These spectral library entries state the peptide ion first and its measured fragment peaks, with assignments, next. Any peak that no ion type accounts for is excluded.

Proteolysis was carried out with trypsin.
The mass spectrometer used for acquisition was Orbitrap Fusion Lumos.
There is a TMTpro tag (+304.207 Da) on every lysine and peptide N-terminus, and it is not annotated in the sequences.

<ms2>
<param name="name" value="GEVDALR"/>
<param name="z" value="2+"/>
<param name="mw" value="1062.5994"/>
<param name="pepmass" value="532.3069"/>
<mz>158.09 175.12 215.10 271.18 286.14 288.20 305.21 342.21 359.24 362.24 457.24 463.28 474.27 491.28 523.30 562.35 573.34 590.35 702.38 705.37 748.42 776.41 861.50 889.50</mz>
<intensity>0.066 0.405 0.021 0.076 0.024 0.040 0.027 0.054 1.000 0.025 0.046 0.022 0.046 0.185 0.017 0.022 0.175 0.092 0.025 0.709 0.027 0.381 0.029 0.088</intensity>
<annotation>"y1-NH3" "y1" "VD internal" "y2-NH3" "VDA internal" "y2" "tag ion" "y3-NH3" "y3" "b1" "y4-NH3" "a2" "y4" "b2" "prec-H2O 2+" "a3" "y5" "b3" "y6" "b4" "a5" "b5" "a6" "b6"</annotation>
</ms2>
Probability correct: 99%